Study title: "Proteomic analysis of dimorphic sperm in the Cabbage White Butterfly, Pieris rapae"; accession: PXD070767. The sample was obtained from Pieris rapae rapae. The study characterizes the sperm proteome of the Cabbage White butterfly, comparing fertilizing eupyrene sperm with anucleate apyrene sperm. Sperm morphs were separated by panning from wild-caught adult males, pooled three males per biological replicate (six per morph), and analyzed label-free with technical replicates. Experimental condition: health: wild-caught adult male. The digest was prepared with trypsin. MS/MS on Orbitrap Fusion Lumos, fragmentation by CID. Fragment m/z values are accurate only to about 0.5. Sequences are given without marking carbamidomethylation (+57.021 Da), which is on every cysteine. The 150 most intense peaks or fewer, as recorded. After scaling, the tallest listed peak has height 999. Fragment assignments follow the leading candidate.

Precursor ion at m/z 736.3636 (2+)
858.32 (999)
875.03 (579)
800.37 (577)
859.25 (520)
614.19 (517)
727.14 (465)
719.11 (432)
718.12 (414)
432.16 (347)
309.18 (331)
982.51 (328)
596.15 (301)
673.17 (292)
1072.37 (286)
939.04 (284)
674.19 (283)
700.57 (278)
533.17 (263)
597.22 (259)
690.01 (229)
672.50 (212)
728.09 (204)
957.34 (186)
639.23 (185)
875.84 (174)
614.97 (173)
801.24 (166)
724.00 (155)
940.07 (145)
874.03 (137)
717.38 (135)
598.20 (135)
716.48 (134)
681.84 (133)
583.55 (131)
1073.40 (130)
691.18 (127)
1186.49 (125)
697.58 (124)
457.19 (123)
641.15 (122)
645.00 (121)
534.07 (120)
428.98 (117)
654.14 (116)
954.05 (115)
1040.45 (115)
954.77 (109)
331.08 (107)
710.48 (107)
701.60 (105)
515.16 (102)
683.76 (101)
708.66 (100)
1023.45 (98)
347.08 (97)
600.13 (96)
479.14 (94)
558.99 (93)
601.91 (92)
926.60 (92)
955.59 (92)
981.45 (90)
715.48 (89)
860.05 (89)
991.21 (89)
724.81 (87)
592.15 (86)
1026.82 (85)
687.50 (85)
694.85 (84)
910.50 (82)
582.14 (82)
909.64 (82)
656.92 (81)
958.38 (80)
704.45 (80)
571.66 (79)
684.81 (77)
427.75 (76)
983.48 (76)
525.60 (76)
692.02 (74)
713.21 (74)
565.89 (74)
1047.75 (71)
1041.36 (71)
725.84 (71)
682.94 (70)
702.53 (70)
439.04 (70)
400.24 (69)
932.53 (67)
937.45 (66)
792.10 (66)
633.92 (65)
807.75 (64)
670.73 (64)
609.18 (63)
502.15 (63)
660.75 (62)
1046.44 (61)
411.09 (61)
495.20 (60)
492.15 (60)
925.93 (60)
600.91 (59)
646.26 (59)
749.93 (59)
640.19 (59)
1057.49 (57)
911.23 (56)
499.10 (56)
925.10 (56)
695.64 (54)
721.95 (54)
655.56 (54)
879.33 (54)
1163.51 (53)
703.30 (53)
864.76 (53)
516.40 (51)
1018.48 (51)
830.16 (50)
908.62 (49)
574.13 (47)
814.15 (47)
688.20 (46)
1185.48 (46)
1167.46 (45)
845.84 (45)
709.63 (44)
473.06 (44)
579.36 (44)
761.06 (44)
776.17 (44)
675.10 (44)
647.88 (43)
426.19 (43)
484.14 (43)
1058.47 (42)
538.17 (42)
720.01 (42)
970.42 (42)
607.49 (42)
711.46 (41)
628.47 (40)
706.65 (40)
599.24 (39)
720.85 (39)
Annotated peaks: 432.16 = y3, 479.14 = y8^2+, 515.16 = b5, 533.17 = y4, 534.07 = y4 M+1, 596.15 = b6-H2O, 614.19 = b6, 646.26 = y5, 727.14 = parent-H2O^2+, 858.32 = y7, 859.25 = y7 M+1, 957.34 = y8, 958.38 = y8 M+1, 1040.45 = b10, 1041.36 = b10 M+1, 1072.37 = y9, 1073.40 = y9 M+1, 1167.46 = y10-H2O, 1185.48 = y10
Putative peptide: NTALDVPDITPCR, 90%
Modified residues: only the fixed ones | Monoisotopic mass: 1470.7137 Da | Matched intensity: 25% | Backbone bonds with an ion: 7 of 12